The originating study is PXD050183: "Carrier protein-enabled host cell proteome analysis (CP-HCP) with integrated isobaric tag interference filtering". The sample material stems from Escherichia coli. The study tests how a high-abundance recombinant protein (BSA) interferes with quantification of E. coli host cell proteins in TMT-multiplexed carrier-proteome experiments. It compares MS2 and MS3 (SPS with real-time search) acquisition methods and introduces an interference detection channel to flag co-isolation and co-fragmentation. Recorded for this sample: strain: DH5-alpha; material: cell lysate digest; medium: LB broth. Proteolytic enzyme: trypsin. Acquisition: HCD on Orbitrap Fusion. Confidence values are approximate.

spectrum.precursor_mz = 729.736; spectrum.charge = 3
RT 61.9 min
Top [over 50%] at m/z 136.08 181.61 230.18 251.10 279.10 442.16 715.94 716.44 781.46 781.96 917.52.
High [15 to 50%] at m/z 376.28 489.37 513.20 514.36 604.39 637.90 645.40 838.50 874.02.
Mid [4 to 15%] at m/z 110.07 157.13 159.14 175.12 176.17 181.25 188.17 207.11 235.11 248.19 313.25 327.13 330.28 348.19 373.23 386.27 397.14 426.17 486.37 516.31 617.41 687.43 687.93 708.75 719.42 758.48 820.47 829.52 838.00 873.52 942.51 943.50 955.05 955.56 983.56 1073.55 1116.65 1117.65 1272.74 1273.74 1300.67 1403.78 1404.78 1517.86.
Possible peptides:
  DYYAIMGVK[TMT6plex]PTDDLK[TMT6plex] (0.99)
Matched intensity: 67% | Protein match: Curved DNA-binding protein (cbpA, Q7AFV7) | Location: 5-19 | Organism: Escherichia coli | Neutral mass: 2186.186 Da | Residues whose order the peaks leave open: D1-Y2
Ions assigned: 136.08 -> imm. Y, 207.11 -> int. YA-28, 235.11 -> int. YA, 251.10 -> a(2), 279.10 -> b(2), 327.13 -> int. YY, 376.28 -> y(1), 442.16 -> b(3), 489.37 -> y(2), 513.20 -> b(4), 514.36 -> int. GVK[TMT6plex], 604.39 -> y(3), 637.90 -> y(7)(2+), 645.40 -> int. MGVK[TMT6plex], 687.43 -> y(8)(2+), 687.93 -> y(8)(2+) iso1, 715.94 -> y(9)(2+), 716.44 -> y(9)(2+) iso1, 719.42 -> y(4), 781.46 -> y(10)(2+), 781.96 -> y(10)(2+) iso1, 820.47 -> y(5), 838.00 -> y(11)(2+), 873.52 -> y(12)(2+), 917.52 -> y(6), 955.05 -> y(13)(2+), 955.56 -> y(13)(2+) iso1